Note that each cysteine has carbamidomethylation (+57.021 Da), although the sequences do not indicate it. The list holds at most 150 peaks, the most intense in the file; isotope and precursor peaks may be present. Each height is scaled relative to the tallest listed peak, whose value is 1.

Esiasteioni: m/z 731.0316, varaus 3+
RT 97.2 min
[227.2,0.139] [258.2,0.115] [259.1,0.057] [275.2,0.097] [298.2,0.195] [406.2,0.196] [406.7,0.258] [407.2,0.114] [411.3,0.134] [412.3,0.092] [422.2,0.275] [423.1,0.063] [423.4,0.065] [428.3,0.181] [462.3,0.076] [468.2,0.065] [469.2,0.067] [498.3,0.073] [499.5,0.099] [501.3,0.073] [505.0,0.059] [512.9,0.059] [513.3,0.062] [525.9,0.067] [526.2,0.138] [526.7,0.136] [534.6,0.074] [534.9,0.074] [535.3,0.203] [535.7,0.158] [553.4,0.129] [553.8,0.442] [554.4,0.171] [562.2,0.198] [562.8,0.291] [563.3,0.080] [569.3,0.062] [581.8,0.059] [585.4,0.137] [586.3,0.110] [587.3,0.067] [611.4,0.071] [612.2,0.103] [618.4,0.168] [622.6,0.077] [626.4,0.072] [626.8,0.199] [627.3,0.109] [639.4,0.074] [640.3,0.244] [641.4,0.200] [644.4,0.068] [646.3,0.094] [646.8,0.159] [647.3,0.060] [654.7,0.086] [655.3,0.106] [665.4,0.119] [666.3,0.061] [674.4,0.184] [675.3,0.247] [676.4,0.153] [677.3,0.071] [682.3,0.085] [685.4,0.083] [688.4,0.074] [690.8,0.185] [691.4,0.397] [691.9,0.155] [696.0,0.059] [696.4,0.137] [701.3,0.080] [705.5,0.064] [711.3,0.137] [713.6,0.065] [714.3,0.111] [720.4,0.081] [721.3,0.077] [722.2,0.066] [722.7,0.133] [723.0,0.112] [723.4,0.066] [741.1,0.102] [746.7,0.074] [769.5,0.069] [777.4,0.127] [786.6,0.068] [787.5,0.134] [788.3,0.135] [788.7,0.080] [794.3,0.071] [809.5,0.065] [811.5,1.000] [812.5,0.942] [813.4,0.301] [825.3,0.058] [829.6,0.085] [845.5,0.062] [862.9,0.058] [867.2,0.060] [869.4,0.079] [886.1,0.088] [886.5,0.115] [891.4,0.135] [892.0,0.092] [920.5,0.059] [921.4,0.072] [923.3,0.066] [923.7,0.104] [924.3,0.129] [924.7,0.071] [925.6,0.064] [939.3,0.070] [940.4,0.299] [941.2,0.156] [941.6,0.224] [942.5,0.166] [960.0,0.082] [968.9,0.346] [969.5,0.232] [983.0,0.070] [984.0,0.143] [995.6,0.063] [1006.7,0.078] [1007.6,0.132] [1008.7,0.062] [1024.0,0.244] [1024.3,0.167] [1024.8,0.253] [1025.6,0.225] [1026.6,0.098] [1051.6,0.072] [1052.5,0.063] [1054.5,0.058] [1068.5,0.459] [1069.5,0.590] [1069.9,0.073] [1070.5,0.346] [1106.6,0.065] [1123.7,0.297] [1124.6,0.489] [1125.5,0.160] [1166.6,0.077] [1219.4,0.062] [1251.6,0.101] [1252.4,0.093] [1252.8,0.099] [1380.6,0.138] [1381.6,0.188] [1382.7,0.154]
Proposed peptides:
- LLALGGDPADTVQEPEYFQK: very high, 99%
Molecular formula: C99H151N23O33; Share of listed intensity explained: 20%; Backbone bonds with an ion: 12 of 19; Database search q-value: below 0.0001; Neutral mass: 2190.073 Da; Order not fixed by the main ion series: G5-D7, P8-T11, Q19-K20
Peak labels: 811.5 -> y6, 1068.5 -> y8, 940.4 -> y7, 562.8 -> b12++, 422.2 -> y3, 640.3 -> b7, 406.2 -> y6++, 298.2 -> b3, 690.8 -> b14++, 227.2 -> b2, 1380.6 -> b14, 585.4 -> y4, 411.3 -> b4, 258.2 -> y2-NH3, 714.3 -> y5, 1251.6 -> b13, 275.2 -> y2, 983.0 -> y18++, 423.1 -> y3 isotope, 512.9 -> b11++

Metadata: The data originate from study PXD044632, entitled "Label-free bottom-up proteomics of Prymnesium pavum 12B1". The sample was sourced from Prymnesium parvum. Experimental condition: strain: 12B1; material: lyophilized cell pellet; extract: tryptic peptides (urea/SDS lysate). The sample was digested using trypsin. Data were collected with CID fragmentation on Orbitrap Fusion. Fragment tolerance: 0.5 m/z.